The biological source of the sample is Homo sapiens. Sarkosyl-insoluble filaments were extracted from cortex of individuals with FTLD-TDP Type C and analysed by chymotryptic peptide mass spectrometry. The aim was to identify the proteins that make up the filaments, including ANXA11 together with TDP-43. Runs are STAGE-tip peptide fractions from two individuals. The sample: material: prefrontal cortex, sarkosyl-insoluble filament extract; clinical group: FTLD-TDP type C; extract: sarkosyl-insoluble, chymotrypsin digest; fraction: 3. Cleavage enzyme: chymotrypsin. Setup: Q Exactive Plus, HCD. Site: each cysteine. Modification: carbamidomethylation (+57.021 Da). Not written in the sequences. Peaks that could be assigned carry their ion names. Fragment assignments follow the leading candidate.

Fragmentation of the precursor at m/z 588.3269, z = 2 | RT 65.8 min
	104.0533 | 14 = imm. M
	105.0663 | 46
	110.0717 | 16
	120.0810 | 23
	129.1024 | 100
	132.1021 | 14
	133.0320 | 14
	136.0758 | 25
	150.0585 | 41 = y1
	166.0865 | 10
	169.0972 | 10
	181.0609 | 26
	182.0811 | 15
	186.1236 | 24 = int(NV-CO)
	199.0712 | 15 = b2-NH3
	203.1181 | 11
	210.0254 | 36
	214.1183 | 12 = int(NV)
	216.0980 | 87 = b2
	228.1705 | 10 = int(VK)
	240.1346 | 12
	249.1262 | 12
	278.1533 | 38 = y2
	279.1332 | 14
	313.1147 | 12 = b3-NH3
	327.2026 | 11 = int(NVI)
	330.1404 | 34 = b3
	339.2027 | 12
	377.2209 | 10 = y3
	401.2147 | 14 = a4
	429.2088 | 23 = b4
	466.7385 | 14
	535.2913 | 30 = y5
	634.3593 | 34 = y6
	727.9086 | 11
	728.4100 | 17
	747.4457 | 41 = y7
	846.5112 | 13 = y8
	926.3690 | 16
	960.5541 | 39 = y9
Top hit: SQNVIVGTVKM (very strong, 99%)
Modifications: none; Bonds covered: 8 of 10; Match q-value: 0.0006; Source protein: Calcium-independent phospholipase A2-gamma (PNPLA8, Q9NP80); Protein positions: 515-525; Organism: Homo sapiens; Neutral mass: 1174.639 Da; Cleavage: one end was not made by the enzyme; Residues the ladder does not order: S1-Q2, G7-T8